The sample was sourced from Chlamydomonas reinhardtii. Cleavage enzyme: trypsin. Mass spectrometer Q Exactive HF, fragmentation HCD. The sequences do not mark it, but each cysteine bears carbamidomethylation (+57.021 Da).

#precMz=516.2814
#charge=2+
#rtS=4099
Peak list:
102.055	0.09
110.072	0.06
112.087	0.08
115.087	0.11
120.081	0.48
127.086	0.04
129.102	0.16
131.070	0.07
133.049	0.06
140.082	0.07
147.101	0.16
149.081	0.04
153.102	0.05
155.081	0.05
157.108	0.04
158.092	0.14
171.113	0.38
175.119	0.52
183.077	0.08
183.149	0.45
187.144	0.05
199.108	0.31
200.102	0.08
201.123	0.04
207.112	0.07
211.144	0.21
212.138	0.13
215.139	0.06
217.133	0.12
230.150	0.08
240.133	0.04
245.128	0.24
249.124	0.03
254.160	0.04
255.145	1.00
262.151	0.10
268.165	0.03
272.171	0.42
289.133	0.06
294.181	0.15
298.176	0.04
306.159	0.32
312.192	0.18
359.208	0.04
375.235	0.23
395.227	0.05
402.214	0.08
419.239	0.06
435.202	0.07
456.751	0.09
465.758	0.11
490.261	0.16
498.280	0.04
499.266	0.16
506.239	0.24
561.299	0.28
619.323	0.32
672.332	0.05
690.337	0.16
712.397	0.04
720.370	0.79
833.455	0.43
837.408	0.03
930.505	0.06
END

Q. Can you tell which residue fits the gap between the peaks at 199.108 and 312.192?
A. The spacing comes out at 113.084. That corresponds to leucine or isoleucine (L/I), residue mass 113.084.

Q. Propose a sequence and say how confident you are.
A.
#1 TPLTLAEMR: near certain, 99%

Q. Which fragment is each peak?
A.
102.055 imm E
112.087 imm R-NH3
157.108 y1-H2O
158.092 y1-NH3
171.113 a2
175.119 y1
183.149 internal-PL-CO
187.144 internal-LT-CO
199.108 b2
211.144 internal-PL
215.139 internal-LT
289.133 y2-NH3
294.181 b3-H2O
306.159 y2
312.192 b3
395.227 b4-H2O
435.202 y3
456.751 y8-H2O^2
465.758 y8^2
506.239 y4
619.323 y5
720.370 y6
833.455 y7
930.505 y8
Apparently also in the isolation window: AQKPLSSFEADISR, 3+, precursor 516.94. Ions: b2 200.102, y2 262.151, y3 375.235, y4 490.261, y5 561.299, y6 690.337, b7 712.397, y7 837.408